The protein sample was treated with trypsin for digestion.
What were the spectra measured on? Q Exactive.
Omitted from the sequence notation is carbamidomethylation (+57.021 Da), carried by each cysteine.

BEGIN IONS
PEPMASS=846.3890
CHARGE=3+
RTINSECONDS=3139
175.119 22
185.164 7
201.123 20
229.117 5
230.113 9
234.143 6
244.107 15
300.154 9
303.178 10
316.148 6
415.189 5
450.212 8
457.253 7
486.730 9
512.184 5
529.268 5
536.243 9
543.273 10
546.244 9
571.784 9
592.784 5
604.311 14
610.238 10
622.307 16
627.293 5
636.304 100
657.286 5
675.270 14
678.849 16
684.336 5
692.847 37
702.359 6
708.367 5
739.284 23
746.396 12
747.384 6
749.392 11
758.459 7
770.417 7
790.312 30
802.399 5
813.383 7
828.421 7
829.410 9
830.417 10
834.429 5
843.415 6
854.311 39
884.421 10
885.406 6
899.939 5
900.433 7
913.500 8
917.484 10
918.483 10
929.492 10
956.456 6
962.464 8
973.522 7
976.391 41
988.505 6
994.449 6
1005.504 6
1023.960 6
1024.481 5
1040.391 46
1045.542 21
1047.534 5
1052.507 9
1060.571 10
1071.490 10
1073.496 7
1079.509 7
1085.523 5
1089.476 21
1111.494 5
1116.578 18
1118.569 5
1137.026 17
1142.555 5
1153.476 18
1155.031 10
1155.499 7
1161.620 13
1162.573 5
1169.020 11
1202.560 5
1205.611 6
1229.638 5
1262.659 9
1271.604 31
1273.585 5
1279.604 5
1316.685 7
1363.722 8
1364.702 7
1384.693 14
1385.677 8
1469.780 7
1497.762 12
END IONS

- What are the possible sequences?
  TVDSFHRELGEILWDECGM[Oxidation]AR, 0.99

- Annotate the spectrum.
  175.119	y1
201.123	b2
300.154	int(ELG)
316.148	b3
450.212	y4
486.730	b8^2+
512.184	y8-17^2+
543.273	b9^2+
546.244	y5-64
571.784	b10^2+
610.238	y5
627.293	b11-18^2+
636.304	b11^2+
684.336	b12-17^2+
692.847	b12^2+
739.284	y6
749.392	b13^2+
790.312	y7-64
843.415	b7
854.311	y7
899.939	b15^2+
900.433	b15^2+ isotope
962.464	y16-64^2+
976.391	y8-64
994.449	y16^2+
1040.391	y8
1079.509	y18-64^2+
1085.523	b9
1089.476	y9-64
1111.494	y18^2+
1137.026	y19-64^2+
1142.555	b10
1153.476	y9
1169.020	y19^2+
1202.560	y10-64
1271.604	b11
1384.693	b12
1469.780	a13
1497.762	b13

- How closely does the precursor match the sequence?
  The error is -0.9 ppm relative to the theoretical m/z of 846.3898.

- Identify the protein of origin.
  succinate dehydrogenase (sdhA, Q0RE27), residues 505 to 525.